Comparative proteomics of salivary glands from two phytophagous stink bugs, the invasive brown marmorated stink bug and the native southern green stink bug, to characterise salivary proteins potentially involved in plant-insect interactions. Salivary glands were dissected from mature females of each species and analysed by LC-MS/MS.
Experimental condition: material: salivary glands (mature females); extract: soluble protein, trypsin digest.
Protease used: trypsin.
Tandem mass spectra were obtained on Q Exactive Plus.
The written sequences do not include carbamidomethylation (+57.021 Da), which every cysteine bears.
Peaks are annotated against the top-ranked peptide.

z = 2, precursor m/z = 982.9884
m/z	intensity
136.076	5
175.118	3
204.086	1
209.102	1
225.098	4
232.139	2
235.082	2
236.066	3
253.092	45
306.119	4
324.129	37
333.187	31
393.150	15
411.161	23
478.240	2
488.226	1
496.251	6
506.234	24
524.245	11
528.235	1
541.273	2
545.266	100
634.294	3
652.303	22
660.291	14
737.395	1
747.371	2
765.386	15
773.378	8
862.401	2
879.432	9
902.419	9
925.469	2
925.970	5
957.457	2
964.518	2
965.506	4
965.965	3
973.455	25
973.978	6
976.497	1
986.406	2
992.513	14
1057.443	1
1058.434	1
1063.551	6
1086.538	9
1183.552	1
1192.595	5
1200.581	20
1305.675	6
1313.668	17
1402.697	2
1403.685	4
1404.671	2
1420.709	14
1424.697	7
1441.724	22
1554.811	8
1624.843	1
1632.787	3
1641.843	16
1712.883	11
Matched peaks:
175.118  y1
232.139  y2
333.187  y3
545.266  y5
660.291  y6
773.378  y7
902.419  y8
973.455  y9
1086.538  y10
1200.581  y11
1313.668  y12
1441.724  y13
1554.811  y14
1641.843  y15
1712.883  y16
925.469  y17^2
253.092  b2
324.129  b3
411.161  b4
524.245  b5
652.303  b6
765.386  b7
879.432  b8
992.513  b9
1063.551  b10
1192.595  b11
1305.675  b12
1420.709  b13
1632.787  b15
528.235  y5-17
1183.552  y11-17
1424.697  y13-17
235.082  b2-18
306.119  b3-18
393.150  b4-18
506.234  b5-18
634.294  b6-18
747.371  b7-18
862.401  b8-17
1402.697  b13-18
1403.685  b13-17
225.098  a2
496.251  a5
737.395  a7
964.518  a9
973.978  p-18^2
209.102  int HA
925.970  y17^2 13C
Likeliest peptide: DHASIQLNIAEIDPDTGR (firm, 99%)
PTMs: none
Elemental formula: C82H133N25O31
Monoisotopic mass: 1963.9599 Da
Mass error: +1.2 ppm
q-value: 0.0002
Neutral mass: 1963.962 Da
Order not shown by the fragments: P14-D15